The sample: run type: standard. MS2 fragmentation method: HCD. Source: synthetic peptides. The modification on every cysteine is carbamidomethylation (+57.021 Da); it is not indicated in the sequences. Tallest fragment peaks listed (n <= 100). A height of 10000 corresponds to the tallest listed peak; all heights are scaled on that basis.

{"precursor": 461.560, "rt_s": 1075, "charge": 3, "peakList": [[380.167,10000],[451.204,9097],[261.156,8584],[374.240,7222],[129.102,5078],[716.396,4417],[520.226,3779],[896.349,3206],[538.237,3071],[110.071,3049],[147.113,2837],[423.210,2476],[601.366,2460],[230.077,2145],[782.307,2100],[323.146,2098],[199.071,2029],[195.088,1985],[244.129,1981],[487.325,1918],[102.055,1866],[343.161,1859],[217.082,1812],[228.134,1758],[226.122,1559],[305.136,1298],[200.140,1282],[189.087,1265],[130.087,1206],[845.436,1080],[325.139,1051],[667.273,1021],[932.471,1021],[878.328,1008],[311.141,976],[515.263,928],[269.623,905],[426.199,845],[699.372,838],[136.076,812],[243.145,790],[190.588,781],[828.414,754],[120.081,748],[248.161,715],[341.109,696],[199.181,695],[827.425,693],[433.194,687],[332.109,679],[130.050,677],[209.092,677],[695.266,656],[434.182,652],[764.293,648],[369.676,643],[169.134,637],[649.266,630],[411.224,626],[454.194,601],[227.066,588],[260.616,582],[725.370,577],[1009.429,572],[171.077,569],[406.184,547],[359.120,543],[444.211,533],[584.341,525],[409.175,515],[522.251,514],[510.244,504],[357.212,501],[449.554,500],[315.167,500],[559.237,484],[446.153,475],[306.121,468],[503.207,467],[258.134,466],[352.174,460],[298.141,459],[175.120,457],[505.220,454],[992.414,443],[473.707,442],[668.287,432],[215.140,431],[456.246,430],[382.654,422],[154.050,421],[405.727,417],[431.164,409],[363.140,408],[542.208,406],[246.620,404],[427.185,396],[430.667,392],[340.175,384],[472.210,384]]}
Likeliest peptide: HGQGASEDNIINK
Estimated confidence: 0.99
Mods: none
Formula: C56H91N19O22
Intensity explained: 82%
Backbone bonds with an ion: 11 of 12
Precursor neutral mass: 1381.658 Da
What each peak is: y1 (147.113); y2 (261.156); y3 (374.240); y4 (487.325); y5 (601.366); y6 (716.396); y7 (845.436); y8 (932.471); b2 (195.088); b3 (323.146); b4 (380.167); b4 2+ (190.588); b5 (451.204); b6 (538.237); b6 2+ (269.623); b7 (667.273); b8 (782.307); b9 (896.349); b10 (1009.429); b10 2+ (505.220); y1-H2O (129.102); y1-NH3 (130.087); y2-H2O (243.145); y2-NH3 (244.129); y3-NH3 (357.212); y5-NH3 (584.341); y6-NH3 (699.372); y7-H2O (827.425); y7-NH3 (828.414); y10-NH3 2+ (522.251); b3-H2O (305.136); b3-NH3 (306.121); b4-NH3 (363.140); b5-H2O (433.194); b5-NH3 (434.182); b6-H2O (520.226); b6-H2O 2+ (260.616); b7-H2O (649.266); b7-H2O 2+ (325.139); b8-H2O (764.293); b8-H2O 2+ (382.654); b10-NH3 (992.414); a4 (352.174); a5 (423.210); a6 (510.244); internal SE-CO (189.087); internal SE-H2O (199.071); internal NI-CO (200.140); internal SE (217.082); internal NI (228.134); internal DN (230.077); internal SED (332.109); internal EDN-H2O (341.109); internal DNI (343.161); internal EDN (359.120); internal SEDN (446.153); internal DNII (456.246); imm. E (102.055); imm. H (110.071)